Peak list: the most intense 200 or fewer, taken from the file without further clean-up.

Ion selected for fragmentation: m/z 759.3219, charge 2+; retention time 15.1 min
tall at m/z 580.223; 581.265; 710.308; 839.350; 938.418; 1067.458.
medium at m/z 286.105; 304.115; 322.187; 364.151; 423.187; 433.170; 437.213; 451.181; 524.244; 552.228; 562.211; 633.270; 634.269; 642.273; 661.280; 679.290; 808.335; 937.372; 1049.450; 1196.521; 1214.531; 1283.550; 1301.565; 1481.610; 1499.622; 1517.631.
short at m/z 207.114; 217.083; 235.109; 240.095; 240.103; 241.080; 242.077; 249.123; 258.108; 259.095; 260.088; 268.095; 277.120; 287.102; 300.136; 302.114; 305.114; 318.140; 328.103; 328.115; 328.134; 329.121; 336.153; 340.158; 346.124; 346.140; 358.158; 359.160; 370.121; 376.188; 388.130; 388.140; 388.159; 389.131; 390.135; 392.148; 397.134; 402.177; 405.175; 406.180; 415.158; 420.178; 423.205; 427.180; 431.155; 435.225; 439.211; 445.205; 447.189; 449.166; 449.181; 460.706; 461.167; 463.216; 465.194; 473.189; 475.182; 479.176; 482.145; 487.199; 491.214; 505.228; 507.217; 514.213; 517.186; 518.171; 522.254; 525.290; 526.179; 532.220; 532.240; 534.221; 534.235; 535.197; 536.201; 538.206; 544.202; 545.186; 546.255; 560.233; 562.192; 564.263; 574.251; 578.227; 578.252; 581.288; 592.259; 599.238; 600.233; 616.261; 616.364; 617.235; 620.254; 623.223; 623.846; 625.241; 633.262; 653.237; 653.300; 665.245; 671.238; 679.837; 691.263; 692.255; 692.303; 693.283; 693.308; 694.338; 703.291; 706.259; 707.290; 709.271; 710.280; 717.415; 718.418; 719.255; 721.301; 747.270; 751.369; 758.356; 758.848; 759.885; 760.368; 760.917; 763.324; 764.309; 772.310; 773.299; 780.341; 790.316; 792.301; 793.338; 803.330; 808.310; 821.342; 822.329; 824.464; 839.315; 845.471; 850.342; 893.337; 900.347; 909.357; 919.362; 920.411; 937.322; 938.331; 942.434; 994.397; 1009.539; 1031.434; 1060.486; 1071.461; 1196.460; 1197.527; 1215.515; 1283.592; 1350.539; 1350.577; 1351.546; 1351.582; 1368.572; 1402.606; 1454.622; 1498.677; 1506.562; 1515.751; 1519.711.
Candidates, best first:
  DTSFEVEEGSDFR (0.99)
Modifications: none; Chemical formula: C64H92N16O27; Precursor error: -1.7 ppm; Explained intensity: 79%; Cleavages seen: 11 of 12; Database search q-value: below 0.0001; Species: Akkermansia muciniphila; Precursor neutral mass: 1516.629 Da; Order not shown by the fragments: F12-R13
Matched peaks: int SF-CO = 207.114; b2 = 217.083; int SF = 235.109; int GSD-H2O = 242.077; int FE-CO = 249.123; int GSD = 260.088; int FE = 277.120; b3-H2O = 286.105; b3 = 304.115; y2 = 322.187; int TSF = 336.153; int SFE-H2O = 346.140; int EVE = 358.158; int SFE = 364.151; int FEV = 376.188; int EGSD = 389.131; y7++ = 420.178; a4 = 423.187; b4-H2O = 433.170; y3 = 437.213; b4 = 451.181; y8-H2O++ = 460.706; int SFEV = 463.216; int TSFE = 465.194; int EVEE = 487.199; int FEVE = 505.228; y4-NH3 = 507.217; y4 = 524.244; y9++ = 534.235; a5 = 552.228; b5-H2O = 562.211; b5 = 580.223; y5 = 581.265; y11-H2O++ = 642.273; b6-H2O = 661.280; b6 = 679.290; y6-H2O = 692.303; y6-NH3 = 693.283; y6-H2O iso1 = 693.308; y6 = 710.308; a7 = 780.341; b7-H2O = 790.316; b7 = 808.335; y7-H2O = 821.342; y7-NH3 = 822.329; y7 = 839.350; b8-H2O = 919.362; y8-H2O = 920.411; b8 = 937.372; y8 = 938.418; b9 = 994.397; y9-H2O = 1049.450; y9 = 1067.458; b11 = 1196.460; y10-H2O = 1196.521; y10-H2O iso1 = 1197.527; y10 = 1214.531; y11-H2O = 1283.550; y11 = 1301.565; y12 = 1402.606; precursor = 1517.631

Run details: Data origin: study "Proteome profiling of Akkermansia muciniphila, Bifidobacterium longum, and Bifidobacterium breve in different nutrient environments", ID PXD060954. Sample organism: Akkermansia muciniphila ATCC BAA-835. The sample: strain: ATCC BAA-835; treatment: monoculture; medium: BHI base medium; material: cell pellet; time: 24 h. The proteins underwent trypsin digestion. MS/MS acquired on timsTOF Pro.